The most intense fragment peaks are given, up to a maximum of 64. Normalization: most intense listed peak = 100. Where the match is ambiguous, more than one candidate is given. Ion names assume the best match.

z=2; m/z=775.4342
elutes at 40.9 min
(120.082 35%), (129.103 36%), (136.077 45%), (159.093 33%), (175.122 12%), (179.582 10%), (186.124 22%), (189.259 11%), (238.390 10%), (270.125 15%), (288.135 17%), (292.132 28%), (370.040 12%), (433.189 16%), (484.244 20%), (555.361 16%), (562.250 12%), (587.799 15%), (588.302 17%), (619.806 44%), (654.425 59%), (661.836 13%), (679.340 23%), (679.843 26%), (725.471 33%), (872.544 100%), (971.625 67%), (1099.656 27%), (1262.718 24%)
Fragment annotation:
| m/z | ion |
|---|---|
| 175.122 | y1 +R |
| 654.425 | y6 |
| 725.471 | y7 +A |
| 872.544 | y8 +F |
| 1099.656 | y10 +QV |
| 1262.718 | y11 +Y |
| 288.135 | b2 +WT |
| 270.125 | b2-H2O |
| 433.189 | b3-H2O |
| 292.132 | YQ internal |
| 120.082 | immonium F |
| 136.077 | immonium Y |
| 159.093 | immonium W |
Putative peptide: WTYQVFAPGVLLR 99%
Share of listed intensity explained: 56%
Bonds covered: 6 of 12
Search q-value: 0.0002
Observed mass: 1548.854 Da
Order not shown by the fragments: W1-T2, Q4-V5, P8-L12

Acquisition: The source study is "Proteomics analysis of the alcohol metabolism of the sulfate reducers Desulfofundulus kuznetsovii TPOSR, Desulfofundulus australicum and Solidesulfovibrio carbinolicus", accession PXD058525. Experimental condition: material: cells; genotype: wild type; treatment: electron donor: ethanol; dose: 20 mM; medium: sulfate basal medium with cobalt and vitamin B12; time: mid-exponential phase. Digestion was done with trypsin. Instrument and fragmentation method: Orbitrap Exploris 480, HCD.